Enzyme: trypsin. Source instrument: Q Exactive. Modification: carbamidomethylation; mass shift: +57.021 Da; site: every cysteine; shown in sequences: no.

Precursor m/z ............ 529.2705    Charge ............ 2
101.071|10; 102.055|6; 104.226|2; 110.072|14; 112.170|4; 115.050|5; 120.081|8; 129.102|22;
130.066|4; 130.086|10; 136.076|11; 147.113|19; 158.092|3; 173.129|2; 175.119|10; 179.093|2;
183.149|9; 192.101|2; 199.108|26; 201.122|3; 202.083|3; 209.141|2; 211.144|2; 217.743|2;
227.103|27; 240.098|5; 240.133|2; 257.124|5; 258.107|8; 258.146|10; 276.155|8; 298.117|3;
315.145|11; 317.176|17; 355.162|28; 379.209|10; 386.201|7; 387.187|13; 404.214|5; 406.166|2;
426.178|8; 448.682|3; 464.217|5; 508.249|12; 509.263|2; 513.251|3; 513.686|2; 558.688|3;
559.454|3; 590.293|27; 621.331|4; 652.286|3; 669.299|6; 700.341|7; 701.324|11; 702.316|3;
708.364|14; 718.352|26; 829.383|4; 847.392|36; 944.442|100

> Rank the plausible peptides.
IPEQWQEK (secure, 99%)

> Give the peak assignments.
944.442: y7; 847.392: y6; 355.162: internal PEQ; 590.293: y4; 227.103: internal PE; 199.108: internal PE-CO; 718.352: y5; 129.102: y1-H2O; 147.113: y1; 387.187: y3-NH3; 315.145: internal QW; 701.324: y5-NH3; 130.086: y1-NH3; 258.146: y2-H2O; 101.071: immonium Q; 183.149: a2; 276.155: y2; 258.107: internal EQ; 700.341: y5-H2O; 386.201: y3-H2O; 102.055: immonium E; 669.299: internal PEQWQ; 404.214: y3; 464.217: y7-NH3^2+; 240.098: internal EQ-H2O; 829.383: y6-H2O; 211.144: b2

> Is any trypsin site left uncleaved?
No missed sites.

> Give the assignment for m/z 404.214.
m/z 404.214, ion y3, the last 3 residues (QEK), charge 1+.

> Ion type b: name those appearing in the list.
b2.